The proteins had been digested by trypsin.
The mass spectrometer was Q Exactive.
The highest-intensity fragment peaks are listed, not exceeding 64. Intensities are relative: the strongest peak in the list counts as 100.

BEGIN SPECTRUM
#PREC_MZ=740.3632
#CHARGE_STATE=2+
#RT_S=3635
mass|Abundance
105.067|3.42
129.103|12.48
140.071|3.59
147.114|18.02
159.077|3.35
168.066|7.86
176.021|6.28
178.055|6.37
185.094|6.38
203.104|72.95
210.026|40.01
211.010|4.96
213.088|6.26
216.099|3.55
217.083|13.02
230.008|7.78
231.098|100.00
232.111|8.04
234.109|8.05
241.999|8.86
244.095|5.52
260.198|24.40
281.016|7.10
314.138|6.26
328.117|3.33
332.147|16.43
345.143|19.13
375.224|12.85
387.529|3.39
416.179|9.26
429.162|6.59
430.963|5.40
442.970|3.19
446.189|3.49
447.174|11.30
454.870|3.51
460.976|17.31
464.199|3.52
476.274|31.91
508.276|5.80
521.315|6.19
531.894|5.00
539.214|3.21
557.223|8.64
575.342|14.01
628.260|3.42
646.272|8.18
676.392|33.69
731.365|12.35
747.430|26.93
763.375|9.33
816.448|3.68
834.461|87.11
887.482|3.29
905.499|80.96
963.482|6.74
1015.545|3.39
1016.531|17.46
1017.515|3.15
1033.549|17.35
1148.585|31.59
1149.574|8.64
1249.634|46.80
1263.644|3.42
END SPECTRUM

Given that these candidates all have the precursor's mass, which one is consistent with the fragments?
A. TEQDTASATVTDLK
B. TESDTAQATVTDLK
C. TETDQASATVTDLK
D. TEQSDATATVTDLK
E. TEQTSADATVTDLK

TETDQASATVTDLK (C). Looking at matched b and y ions, we get 12 for A, 9 for B, 16 for C, 10 for D and 9 for E.

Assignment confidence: 99%
Fragment ions:
y1: 147.114
y2: 260.198
y3: 375.224
y4: 476.274
y5: 575.342
y6: 676.392
y7: 747.430
y8: 834.461
y9: 905.499
y10: 1033.549
y11: 1148.585
y12: 1249.634
b2: 231.098
b3: 332.147
b4: 447.174
b6: 646.272
y1-18: 129.103
y8-18: 816.448
y9-18: 887.482
y10-18: 1015.545
y10-17: 1016.531
y10-18(2+): 508.276
b2-18: 213.088
b3-18: 314.138
b4-18: 429.162
b5-18: 557.223
b6-18: 628.260
a2: 203.104
precursor-18(2+): 731.365
internal AS: 159.077
internal DQ-28: 216.099
internal TD: 217.083
internal DQ: 244.095
internal TDQ: 345.143
internal TDQA: 416.179